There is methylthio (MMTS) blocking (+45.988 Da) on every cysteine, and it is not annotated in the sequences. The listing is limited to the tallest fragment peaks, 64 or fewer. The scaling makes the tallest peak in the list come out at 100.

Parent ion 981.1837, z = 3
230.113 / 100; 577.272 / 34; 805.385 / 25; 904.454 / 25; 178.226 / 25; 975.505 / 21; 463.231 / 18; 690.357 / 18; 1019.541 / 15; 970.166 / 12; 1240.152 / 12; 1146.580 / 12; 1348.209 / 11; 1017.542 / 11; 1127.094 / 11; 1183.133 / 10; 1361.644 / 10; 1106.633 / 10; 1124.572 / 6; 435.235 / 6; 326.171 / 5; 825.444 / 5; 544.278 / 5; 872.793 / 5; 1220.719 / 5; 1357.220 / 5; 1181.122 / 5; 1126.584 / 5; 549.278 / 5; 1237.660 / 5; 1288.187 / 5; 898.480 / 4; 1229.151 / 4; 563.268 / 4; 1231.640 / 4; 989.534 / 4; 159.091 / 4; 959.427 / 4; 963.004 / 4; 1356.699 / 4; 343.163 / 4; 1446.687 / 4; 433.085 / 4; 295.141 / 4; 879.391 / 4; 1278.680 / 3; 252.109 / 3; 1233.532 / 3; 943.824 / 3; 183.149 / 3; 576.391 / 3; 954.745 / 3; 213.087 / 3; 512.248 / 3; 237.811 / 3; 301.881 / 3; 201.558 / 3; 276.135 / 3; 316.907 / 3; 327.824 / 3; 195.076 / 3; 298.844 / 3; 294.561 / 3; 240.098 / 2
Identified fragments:
y(16)++	898.480
y(17)++ +E	963.004
y(18)++ +L	1019.541
y(20)++ +DV	1126.584
y(21)++ +I	1183.133
y(22)++ +N	1240.152
b(5)	577.272
b(6) +I	690.357
b(7) +D	805.385
b(8) +V	904.454
b(9) +L	1017.542
b(10) +E	1146.580
y(22)-NH3++	1231.640
a(9)	989.534
prec-NH3+++	975.505
int. NID	343.163
y(20)++ 13C	1127.094
Peptide call: LGEYNIDVLEGGEQFIDASKIIRHPK, strong
Modified residues: none; Monoisotopic mass: 2940.5345 Da; Backbone bonds with an ion: 7 of 25; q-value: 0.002; Species: Bos taurus; Precursor neutral mass: 2940.529 Da; Order not shown by the fragments: L1-Y4, G11-K26

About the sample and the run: Taxonomy: Mus musculus. Conditions of this sample: strain: TSGFP trophoblast stem cell line; material: trophoblast stem cells; genotype: Tbl1x-3xFlag overexpression; treatment: PD0325901; dose: 3 µM; extract: anti-FLAG co-immunoprecipitation of nuclear extract, on-bead digest; method: Orbitrap Fusion Lumos. For digestion, trypsin was used. How were the ions fragmented? By HCD.